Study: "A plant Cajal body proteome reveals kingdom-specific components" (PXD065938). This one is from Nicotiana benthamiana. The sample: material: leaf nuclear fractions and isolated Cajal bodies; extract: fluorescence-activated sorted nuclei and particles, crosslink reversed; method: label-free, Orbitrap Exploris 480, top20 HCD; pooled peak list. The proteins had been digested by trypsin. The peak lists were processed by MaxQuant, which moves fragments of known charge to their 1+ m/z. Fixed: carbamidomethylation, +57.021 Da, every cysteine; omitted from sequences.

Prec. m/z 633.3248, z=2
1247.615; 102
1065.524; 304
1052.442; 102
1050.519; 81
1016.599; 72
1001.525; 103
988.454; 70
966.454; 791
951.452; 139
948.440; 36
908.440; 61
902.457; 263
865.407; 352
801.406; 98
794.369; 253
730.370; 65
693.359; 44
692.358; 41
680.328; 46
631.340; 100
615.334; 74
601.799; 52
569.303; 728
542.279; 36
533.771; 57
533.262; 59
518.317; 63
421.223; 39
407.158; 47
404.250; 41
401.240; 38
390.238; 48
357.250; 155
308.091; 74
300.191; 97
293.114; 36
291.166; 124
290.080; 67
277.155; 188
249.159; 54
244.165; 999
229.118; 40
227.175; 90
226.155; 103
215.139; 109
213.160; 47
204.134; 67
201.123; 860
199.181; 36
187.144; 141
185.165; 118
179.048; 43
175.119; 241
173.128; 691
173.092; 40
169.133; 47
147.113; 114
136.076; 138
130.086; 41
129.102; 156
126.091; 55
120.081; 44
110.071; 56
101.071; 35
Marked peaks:
129.10	y1-18
130.09	y1-17
147.11	y1
173.09	internal TA
173.13	a2
185.17	internal LV-28
201.12	b2
204.13	y2
213.16	internal LV
291.17	y3
300.19	b3
401.24	b4
404.25	y4
533.26	y10(2+)
680.33	y6
730.37	y7-64
794.37	y7
801.41	y8-64
865.41	y8
902.46	y9-64
948.44	y9-18
966.45	y9
1001.53	y10-64
1065.52	y10
Plausible peptides:
  SLVTANM[Oxidation]ELSGK	0.99
Formula: C52H92N14O20S | Calculated monoisotopic mass: 1264.6333 Da | Error: +1.4 ppm | Explained intensity: 51% | Bonds covered: 9 of 11 | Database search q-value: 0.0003 | Stretches of unproven order: S1-L2, M7-E8